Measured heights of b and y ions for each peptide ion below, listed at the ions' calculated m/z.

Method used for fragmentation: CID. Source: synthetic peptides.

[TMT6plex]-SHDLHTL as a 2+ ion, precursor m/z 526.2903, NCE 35
233.150: 0.07 y2+
341.690: 0.02 b4++
370.208: 0.11 y3+
410.219: 0.93 b5++
454.261: 0.08 b2+
460.743: 1.00 b6++
483.293: 0.48 y4+
569.288: 0.96 b3+
598.320: 0.01 y5+
682.372: 0.34 b4+
735.378: 0.01 y6+
819.431: 0.10 b5+
920.479: 0.01 b6+

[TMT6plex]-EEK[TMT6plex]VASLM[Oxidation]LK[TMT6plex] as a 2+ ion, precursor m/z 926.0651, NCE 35
376.276: 0.50 y1+
682.441: 0.50 y8++
746.962: 1.00 y9++
845.513: 0.50 b3+
944.582: 0.50 b4+
1015.619: 0.50 b5+

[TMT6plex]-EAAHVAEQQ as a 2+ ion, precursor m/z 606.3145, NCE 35
275.135: 0.06 y2+
319.677: 0.10 b4++
359.213: 0.01 b1+
369.211: 0.13 b5++
404.729: 0.16 b6++
430.250: 0.03 b2+
469.251: 0.38 b7++
475.215: 0.06 y4+
501.287: 0.08 b3+
533.280: 1.00 b8++
574.283: 0.19 y5+
638.346: 0.16 b4+
711.342: 0.03 y6+
737.414: 0.29 b5+
782.379: 0.01 y7+
808.451: 0.19 b6+
853.416: 0.01 y8+
937.494: 0.20 b7+
1065.553: 0.04 b8+

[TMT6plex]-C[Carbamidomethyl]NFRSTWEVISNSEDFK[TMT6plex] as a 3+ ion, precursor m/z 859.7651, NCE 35
376.276: 0.21 y1+
390.201: 0.02 b1+
404.210: 0.03 b4++
447.726: 0.03 b5++
498.250: 0.03 b6++
504.244: 0.03 b2+
523.344: 0.72 y2+
528.264: 0.05 y7++
591.290: 0.04 b7++
634.340: 0.02 y9++
638.371: 0.24 y3+
651.312: 0.04 b3+
655.811: 0.57 b8++
698.862: 0.01 y10++
705.345: 0.66 b9++
761.887: 0.56 b10++
767.414: 0.16 y4+
805.403: 0.25 b11++
807.413: 0.07 b4+
842.425: 0.10 y12++
862.425: 0.03 b12++
894.445: 0.01 b5+
905.941: 0.17 b13++
963.992: 0.03 y14++
968.489: 0.19 y6+
970.462: 0.21 b14++
995.493: 0.02 b6+
1027.976: 1.00 b15++
1037.526: 0.08 y15++
1055.521: 0.39 y7+
1094.547: 0.06 y16++
1101.510: 0.10 b16++
1168.605: 0.13 y8+
1181.572: 0.03 b7+
1267.673: 0.07 y9+
1310.615: 0.07 b8+
1396.716: 0.01 y10+
1409.683: 0.07 b9+
1522.767: 0.05 b10+
1609.799: 0.01 b11+

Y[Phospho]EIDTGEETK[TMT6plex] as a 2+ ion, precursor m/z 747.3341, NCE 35
373.080: 0.62 b2+
376.276: 0.45 y1+
447.243: 0.04 y6++
477.323: 0.58 y2+
486.164: 0.26 b3+
504.756: 0.01 y7++
561.298: 0.45 y8++
601.191: 0.36 b4+
606.366: 0.65 y3+
625.819: 0.03 y9++
702.238: 0.57 b5+
735.409: 0.16 y4+
759.260: 0.05 b6+
792.430: 1.00 y5+
888.302: 0.26 b7+
893.478: 0.87 y6+
1008.505: 0.84 y7+
1017.345: 0.24 b8+
1118.393: 0.22 b9+
1121.589: 0.12 y8+

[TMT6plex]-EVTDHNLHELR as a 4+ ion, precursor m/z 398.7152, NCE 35
175.119: 0.20 y1+
185.440: 0.01 y4+++
223.134: 0.01 y5+++
277.656: 0.17 y4++
288.203: 0.41 y2+
306.835: 1.00 y7+++
334.198: 0.12 y5++
345.177: 0.29 y8+++
359.213: 0.55 b1+
378.860: 0.55 y9+++
391.219: 0.27 y6++
392.538: 0.51 b8+++
406.211: 0.22 b5++
411.883: 0.11 y10+++
417.246: 0.69 y3+
435.553: 0.14 b9+++
458.281: 0.59 b2+
459.749: 0.71 y7++
463.232: 0.24 b6++
473.247: 0.23 b10+++
517.262: 0.64 y8++
519.775: 0.39 b7++
554.305: 0.11 y4+
559.329: 0.14 b3+
567.786: 0.34 y9++
588.304: 0.07 b8++
617.320: 0.04 y10++
667.389: 0.05 y5+
674.356: 0.27 b4+
781.432: 0.06 y6+

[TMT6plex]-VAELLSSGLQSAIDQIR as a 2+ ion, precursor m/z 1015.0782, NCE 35
329.239: 0.18 b1+
400.276: 0.21 b2+
416.262: 0.47 y3+
529.318: 0.85 b3+
531.289: 0.13 y4+
642.402: 0.77 b4+
644.373: 0.09 y5+
715.410: 0.12 y6+
755.486: 0.74 b5+
802.442: 0.26 y7+
842.518: 0.35 b6+
929.551: 0.13 b7+
930.500: 0.22 y8+
986.572: 0.17 b8+
1043.584: 0.13 y9+
1099.656: 0.27 b9+
1100.606: 0.55 y10+
1187.638: 0.48 y11+
1227.715: 0.26 b10+
1274.670: 1.00 y12+
1314.747: 0.09 b11+
1385.784: 0.06 b12+
1387.754: 0.50 y13+
1498.868: 0.12 b13+
1500.838: 0.34 y14+
1613.895: 0.36 b14+
1629.881: 0.15 y15+
1700.918: 0.34 y16+
1741.953: 0.04 b15+
1855.037: 0.08 b16+

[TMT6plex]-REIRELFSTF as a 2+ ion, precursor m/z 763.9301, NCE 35
267.134: 0.04 y2+
354.166: 0.02 y3+
386.271: 0.28 b1+
450.235: 0.03 y7++
457.274: 0.25 b5++
501.234: 0.02 y4+
506.777: 0.04 y8++
513.817: 0.15 b6++
515.314: 0.21 b2+
571.298: 0.05 y9++
587.351: 0.32 b7++
614.318: 0.04 y5+
628.398: 0.08 b3+
630.867: 0.17 b8++
681.391: 1.00 b9++
743.361: 0.34 y6+
784.499: 0.10 b4+
899.462: 0.07 y7+
913.542: 0.02 b5+
1012.546: 0.52 y8+
1026.626: 0.01 b6+
1141.589: 0.29 y9+
1173.694: 0.01 b7+

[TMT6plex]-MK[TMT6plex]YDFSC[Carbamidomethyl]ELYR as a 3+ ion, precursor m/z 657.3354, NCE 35
338.182: 0.01 y2+
359.738: 0.05 b2++
361.211: 0.02 b1+
441.270: 0.05 b3++
451.266: 0.13 y3+
498.783: 1.00 b4++
572.317: 0.09 b5++
580.309: 0.03 y4+
615.833: 0.08 b6++
626.769: 0.08 y9++
695.849: 0.11 b7++
740.340: 0.04 y5+
760.370: 0.66 b8++
805.398: 0.06 y10++
816.912: 0.36 b9++
827.372: 0.06 y6+
898.444: 0.20 b10++
974.440: 0.48 y7+
996.559: 0.02 b4+
1089.467: 0.03 y8+
1252.530: 0.03 y9+

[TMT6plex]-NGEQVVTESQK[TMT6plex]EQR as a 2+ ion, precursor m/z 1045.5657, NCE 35
303.178: 0.07 y2+
344.213: 0.09 b1+
401.235: 0.08 b2+
432.220: 0.02 y3+
530.277: 0.47 b3+
617.833: 0.02 y8++
658.336: 0.76 b4+
667.367: 0.03 y9++
716.901: 0.03 y10++
757.404: 0.85 b5+
780.931: 0.24 y11++
789.478: 0.18 y4+
829.959: 0.08 b11++
845.452: 0.03 y12++
856.473: 0.66 b6+
873.963: 0.18 y13++
894.481: 0.17 b12++
917.537: 0.11 y5+
957.520: 0.28 b7+
958.510: 0.64 b13++
1004.569: 1.00 y6+
1086.563: 0.44 b8+
1133.611: 0.24 y7+
1173.595: 0.09 b9+
1234.659: 0.91 y8+
1301.653: 0.07 b10+
1333.727: 0.72 y9+
1432.796: 0.30 y10+
1560.854: 0.26 y11+
1658.911: 0.07 b11+
1689.897: 0.05 y12+
1746.918: 0.13 y13+
1787.954: 0.22 b12+
1916.013: 0.22 b13+